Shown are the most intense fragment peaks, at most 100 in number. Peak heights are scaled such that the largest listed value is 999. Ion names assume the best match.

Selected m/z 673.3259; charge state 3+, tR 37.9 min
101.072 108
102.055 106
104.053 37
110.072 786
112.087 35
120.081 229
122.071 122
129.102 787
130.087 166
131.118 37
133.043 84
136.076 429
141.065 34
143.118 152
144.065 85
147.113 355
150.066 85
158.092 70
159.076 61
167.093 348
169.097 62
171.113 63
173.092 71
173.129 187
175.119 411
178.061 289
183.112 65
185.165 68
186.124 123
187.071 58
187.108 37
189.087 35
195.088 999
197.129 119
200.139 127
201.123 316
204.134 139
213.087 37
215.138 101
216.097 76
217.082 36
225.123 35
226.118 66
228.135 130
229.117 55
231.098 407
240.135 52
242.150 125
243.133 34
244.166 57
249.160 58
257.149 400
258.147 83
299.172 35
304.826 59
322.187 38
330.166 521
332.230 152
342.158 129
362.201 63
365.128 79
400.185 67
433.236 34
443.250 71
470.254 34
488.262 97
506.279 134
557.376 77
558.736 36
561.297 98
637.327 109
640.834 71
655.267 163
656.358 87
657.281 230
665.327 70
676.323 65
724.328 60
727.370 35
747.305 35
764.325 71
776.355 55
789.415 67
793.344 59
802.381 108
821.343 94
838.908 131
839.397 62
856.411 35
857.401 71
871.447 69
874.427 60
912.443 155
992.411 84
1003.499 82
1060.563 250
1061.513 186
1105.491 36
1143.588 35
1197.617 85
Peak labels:
y1 +K	147.113
y3 +GK	332.230
y5 +ND	561.297
y6 +D	676.323
y7 +L	789.415
y10 +GTL	1060.563
y11 +H	1197.617
y15 2+	838.908
y16 2+ +F	912.443
b2 +GH	195.088
b3 +F	342.158
b7	821.343
b10 2+ +HGT	558.736
y1-H2O	129.102
y1-NH3	130.087
a2	167.093
a7	793.344
int. FGC[+57.0215]	365.128
int. TLLD	443.250
immonium H	110.072
immonium F	120.081
immonium C(cam)	133.043
immonium Y	136.076
Potential peptides:
* GHFGC[+57.0215]VYHGTLLDNDGKK, 98%
Calculated monoisotopic mass: 2016.9476 Da
Error: +4.1 ppm
Bonds covered: 10 of 17
Source protein: Hepatocyte growth factor receptor (MET, P08581)
Residues: 1087-1104
Protein's organism: Homo sapiens

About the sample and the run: Source species: Homo sapiens. Sample details: material: liver tissue; method: LC-MS/MS, Q Exactive HF. The proteins were cleaved with trypsin. Precursor fragmentation: HCD.